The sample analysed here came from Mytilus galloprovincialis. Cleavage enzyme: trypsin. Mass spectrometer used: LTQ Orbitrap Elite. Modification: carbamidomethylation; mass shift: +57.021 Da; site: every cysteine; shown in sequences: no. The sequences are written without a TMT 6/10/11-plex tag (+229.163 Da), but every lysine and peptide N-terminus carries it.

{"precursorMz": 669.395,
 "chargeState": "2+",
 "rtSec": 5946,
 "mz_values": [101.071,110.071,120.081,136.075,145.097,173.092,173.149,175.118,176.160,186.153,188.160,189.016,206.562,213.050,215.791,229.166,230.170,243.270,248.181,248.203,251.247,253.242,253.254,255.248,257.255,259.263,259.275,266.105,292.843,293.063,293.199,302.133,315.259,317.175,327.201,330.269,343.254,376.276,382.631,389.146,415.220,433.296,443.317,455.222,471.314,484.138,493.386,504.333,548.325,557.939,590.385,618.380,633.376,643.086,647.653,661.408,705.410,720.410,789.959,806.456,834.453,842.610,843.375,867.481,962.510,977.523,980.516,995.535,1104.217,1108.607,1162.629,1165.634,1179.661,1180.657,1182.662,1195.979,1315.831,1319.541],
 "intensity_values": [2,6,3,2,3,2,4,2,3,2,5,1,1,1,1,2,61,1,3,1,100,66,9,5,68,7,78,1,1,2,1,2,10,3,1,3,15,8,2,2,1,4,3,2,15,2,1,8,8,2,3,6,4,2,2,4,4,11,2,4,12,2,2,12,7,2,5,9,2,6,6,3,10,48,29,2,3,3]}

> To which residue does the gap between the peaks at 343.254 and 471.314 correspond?
The step is 128.060; glutamine (Q) has residue mass 128.059 and matches it.

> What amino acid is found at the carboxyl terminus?
K, lysine.

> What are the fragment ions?
m/z 101.071: immonium Q
m/z 120.081: immonium F
m/z 230.170: cleaved tag
m/z 315.259: a1
m/z 343.254: b1
m/z 376.276: y1
m/z 443.317: a2
m/z 471.314: b2
m/z 504.333: y2
m/z 590.385: a3
m/z 618.380: b3
m/z 633.376: y3
m/z 705.410: b4
m/z 720.410: y4
m/z 806.456: a5
m/z 834.453: b5
m/z 867.481: y5
m/z 962.510: b6
m/z 977.523: y6-H2O
m/z 995.535: y6

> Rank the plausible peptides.
LQFSEQK (confidence 99%)

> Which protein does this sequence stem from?
Kinesin light chain (MGAL_10B060808, A0A8B6EMM2), residues 141 to 147.

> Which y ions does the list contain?
y1, y2, y3, y4, y5 and y6.

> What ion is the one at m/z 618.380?
The peak at m/z 618.380 is assigned to b3, which represents the first 3 residues (LQF), charge 1+.